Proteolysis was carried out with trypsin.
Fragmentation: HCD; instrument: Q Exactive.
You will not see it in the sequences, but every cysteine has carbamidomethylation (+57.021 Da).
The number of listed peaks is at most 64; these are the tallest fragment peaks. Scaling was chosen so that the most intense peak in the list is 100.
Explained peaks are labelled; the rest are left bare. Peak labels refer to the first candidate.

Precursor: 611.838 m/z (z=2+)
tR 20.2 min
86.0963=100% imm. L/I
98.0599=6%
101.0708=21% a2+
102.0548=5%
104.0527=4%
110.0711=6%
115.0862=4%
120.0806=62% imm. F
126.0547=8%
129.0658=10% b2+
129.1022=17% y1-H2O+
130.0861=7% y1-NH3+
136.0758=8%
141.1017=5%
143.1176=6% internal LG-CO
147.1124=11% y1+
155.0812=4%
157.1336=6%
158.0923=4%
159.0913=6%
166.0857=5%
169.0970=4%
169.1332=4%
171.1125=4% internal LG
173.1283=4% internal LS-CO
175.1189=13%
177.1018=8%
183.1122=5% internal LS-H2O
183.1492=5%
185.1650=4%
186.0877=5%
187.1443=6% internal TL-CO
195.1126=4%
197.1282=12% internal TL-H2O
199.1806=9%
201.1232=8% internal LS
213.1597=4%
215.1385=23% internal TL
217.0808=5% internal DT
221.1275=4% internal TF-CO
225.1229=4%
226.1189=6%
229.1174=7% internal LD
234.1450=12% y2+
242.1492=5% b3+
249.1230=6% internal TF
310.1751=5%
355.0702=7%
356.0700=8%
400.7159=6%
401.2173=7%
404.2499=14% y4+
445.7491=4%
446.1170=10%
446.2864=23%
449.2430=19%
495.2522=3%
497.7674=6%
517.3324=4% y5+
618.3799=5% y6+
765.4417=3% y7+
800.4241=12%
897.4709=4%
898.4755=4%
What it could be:
1) GALDTFTLGLSK: 50%
2) GALDTFTIGLSK: 50%
I/L variants: identical fragment masses.